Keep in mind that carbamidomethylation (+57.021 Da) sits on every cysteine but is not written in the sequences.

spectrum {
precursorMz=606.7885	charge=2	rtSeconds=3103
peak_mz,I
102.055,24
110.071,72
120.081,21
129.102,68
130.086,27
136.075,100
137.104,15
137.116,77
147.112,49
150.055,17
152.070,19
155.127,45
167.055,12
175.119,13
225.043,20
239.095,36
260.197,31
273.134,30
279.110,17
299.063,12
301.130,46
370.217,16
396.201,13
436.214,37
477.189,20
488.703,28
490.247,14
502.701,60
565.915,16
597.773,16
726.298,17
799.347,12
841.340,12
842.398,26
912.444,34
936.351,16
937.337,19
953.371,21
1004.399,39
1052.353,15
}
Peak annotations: 110.07 -> imm H, 129.10 -> y1-H2O, 130.09 -> y1-NH3, 136.08 -> imm Y, 147.11 -> y1, 260.20 -> y2, 273.13 -> a2, 301.13 -> b2, 396.20 -> b3-H2O, 477.19 -> b8(2+), 490.25 -> y4, 597.77 -> parent-H2O(2+), 799.35 -> y7, 912.44 -> y8, 936.35 -> b8-NH3, 953.37 -> b8
Best hit: HYLGHN[Deamidated]DDIK
How sure: 99%
Error: +4.4 ppm
Matched intensity: 48%
From protein: Echinoderm microtubule-associated protein-like 2 (EML2, O95834)
Measured neutral mass: 1211.562 Da

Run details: Sample origin: Homo sapiens. Conditions of this sample: material: prostate tissue (FFPE radical prostatectomy); extract: whole cell protein extract, SAX fractionated; method: Super-SILAC spike-in reference, Q Exactive. Digested with trypsin. Fragmentation by HCD.